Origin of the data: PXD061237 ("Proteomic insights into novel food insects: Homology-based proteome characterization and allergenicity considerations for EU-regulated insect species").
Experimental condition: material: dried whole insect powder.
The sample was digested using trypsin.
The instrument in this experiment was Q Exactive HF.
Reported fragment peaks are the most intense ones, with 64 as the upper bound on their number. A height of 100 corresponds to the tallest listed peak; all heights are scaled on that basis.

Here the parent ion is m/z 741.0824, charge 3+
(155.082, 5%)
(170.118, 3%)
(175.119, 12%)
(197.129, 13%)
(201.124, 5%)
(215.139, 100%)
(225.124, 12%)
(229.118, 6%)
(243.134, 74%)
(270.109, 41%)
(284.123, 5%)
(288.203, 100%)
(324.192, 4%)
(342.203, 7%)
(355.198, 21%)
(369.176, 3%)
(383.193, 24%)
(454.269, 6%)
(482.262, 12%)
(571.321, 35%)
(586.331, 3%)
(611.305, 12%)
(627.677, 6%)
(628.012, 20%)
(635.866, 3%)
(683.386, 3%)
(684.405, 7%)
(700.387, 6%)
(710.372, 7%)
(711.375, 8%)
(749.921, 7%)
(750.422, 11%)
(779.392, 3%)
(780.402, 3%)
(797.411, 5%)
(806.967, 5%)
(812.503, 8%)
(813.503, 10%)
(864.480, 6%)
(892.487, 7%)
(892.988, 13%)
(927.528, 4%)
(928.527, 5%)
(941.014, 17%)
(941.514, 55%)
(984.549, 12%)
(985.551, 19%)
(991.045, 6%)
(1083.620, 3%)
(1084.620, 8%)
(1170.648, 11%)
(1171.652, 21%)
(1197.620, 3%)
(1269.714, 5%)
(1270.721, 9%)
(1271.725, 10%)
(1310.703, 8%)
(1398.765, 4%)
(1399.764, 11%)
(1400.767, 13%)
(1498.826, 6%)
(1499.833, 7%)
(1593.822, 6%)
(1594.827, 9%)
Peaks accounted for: {"175.119": "y1", "288.203": "y2", "571.321": "y5", "684.405": "y6", "812.503": "y7", "927.528": "y8", "984.549": "y9", "1083.620": "y10", "1170.648": "y11", "1269.714": "y12", "1398.765": "y13", "243.134": "b2", "342.203": "b3", "611.305": "b6", "225.124": "b2-H2O", "324.192": "b3-H2O", "215.139": "a2", "155.082": "PG internal", "197.129": "VP internal", "201.124": "DL-CO internal", "229.118": "DL internal", "270.109": "PGD internal", "284.123": "PAD internal", "369.176": "VPGD internal", "383.193": "PGDL internal", "454.269": "DKIP internal", "482.262": "PGDLV internal"}
Likeliest peptide: EIVPGDLVEVSVGDKIPADIR
Chance of being right: 50%
Lower-ranked matches: EIVPGDIVEVSVGDKIPADIR (50%)
The I/L forms fit the peaks equally well.
Measured neutral mass: 2220.225 Da